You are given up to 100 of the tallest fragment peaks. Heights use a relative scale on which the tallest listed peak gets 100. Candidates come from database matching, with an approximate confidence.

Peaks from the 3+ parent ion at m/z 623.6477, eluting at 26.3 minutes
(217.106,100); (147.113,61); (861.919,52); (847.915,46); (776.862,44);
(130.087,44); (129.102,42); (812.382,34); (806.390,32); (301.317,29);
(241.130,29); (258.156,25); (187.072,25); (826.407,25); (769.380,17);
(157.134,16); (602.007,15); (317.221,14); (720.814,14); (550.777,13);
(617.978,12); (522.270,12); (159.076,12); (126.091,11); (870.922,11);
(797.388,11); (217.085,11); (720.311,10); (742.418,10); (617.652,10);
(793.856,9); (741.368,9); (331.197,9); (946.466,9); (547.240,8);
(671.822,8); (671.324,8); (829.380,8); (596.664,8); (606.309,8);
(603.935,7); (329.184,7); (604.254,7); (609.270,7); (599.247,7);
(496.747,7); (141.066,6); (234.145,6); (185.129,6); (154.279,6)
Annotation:
ion	m/z
y1	147.11
b17(2+)	861.92
b15(2+)	776.86
y1-17	130.09
y1-18	129.10
b16(2+)	812.38
y16(2+)	806.39
b2-17	241.13
b2	258.16
internal EG	187.07
b8	826.41
b7	769.38
y3	317.22
y11(2+)	550.78
precursor-17(3+)	617.98
y10(2+)	522.27
internal TG	159.08
y16-18(2+)	797.39
y7	742.42
precursor-18(3+)	617.65
y9	946.47
internal TG-18	141.07
Matches:
  TRPPTSEGPCTGPRDAVK (0.90)
PTMs: none
Precursor error: +0.1 ppm
Explained intensity: 57%
Bond coverage: 8 of 17
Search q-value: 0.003
Source protein: 4.1G protein (Epb41l2, Q811C0)
Position in protein: 389-406
Species: Mus musculus
Observed mass: 1867.921 Da
Stretches of unproven order: T1-R2, P3-E7, C10-T11, G12-D15

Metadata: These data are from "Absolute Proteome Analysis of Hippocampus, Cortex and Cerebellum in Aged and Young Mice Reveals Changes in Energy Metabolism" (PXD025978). Sample organism: Mus musculus. Conditions of this sample: strain: C57BL/10J; extract: SDS lysate, MED FASP LysC and trypsin digest. Proteins were digested with trypsin. Instrument: Q Exactive HF (fragmentation by HCD).